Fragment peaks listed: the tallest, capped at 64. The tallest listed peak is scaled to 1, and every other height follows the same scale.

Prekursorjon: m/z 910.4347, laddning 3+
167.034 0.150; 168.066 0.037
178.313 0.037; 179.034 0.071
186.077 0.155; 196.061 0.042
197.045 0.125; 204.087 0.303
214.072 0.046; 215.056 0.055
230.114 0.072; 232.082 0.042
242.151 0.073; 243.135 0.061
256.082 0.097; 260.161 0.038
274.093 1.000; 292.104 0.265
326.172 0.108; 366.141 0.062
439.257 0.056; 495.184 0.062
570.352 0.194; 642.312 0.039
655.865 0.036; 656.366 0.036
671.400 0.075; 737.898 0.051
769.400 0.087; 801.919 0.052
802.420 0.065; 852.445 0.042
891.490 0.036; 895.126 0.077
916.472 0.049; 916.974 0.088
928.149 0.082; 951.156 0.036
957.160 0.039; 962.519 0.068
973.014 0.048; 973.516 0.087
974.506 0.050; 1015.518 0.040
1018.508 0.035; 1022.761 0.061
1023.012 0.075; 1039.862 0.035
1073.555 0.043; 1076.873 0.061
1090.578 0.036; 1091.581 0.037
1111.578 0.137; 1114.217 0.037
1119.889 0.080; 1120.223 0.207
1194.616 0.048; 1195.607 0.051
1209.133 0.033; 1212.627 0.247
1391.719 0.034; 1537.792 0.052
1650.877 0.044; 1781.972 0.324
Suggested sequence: no reliable match

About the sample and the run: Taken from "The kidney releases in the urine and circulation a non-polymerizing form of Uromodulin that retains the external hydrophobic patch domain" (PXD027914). The sample under study is from Homo sapiens. Conditions of this sample: method: Orbitrap Fusion Lumos, chymotrypsin digest, EThcD. The proteins had been digested by chymotrypsin. Acquired with HCD fragmentation.